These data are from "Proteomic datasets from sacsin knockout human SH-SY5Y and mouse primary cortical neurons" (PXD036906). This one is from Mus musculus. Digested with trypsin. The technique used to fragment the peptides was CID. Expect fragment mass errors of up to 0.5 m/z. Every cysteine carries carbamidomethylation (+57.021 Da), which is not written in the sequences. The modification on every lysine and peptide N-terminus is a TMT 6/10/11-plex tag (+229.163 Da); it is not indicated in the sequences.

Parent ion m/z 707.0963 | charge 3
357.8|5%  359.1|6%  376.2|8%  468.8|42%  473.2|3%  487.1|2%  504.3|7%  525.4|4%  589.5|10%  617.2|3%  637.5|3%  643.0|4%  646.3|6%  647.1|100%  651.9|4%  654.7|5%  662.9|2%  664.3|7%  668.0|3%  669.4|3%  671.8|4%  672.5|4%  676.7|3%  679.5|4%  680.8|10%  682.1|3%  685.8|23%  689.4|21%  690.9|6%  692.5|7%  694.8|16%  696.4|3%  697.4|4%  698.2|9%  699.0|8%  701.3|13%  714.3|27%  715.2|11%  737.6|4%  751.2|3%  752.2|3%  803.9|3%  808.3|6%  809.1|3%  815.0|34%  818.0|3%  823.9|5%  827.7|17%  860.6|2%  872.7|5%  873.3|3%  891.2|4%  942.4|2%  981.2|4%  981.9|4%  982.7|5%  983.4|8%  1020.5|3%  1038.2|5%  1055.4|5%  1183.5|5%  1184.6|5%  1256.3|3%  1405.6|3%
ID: SKFDLQDLPLQK
Confidence: confident
Other possibilities: none found
Mods: only the fixed ones
Formula: C89[13C]12H166N19[15N]3O26
Calculated monoisotopic mass: 2118.2657 Da
Matched intensity: 48%
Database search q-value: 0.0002
Species: Mus musculus
Observed mass: 2118.267 Da
Residues whose order the peaks leave open: S1-D4, L5-Q6, P9-L10
Assignments: 376.2 -> y1 | 504.3 -> y2 | 714.3 -> y4 | 827.7 -> y5 | 942.4 -> y6 | 468.8 -> b4++ | 589.5 -> b6++ | 647.1 -> b7++ | 872.7 -> b11++ | 696.4 -> y4-H2O | 697.4 -> y4-NH3 | 694.8 -> b8-H2O++ or b8-NH3++ | 701.3 -> prec-H2O+++ | 715.2 -> y4 iso1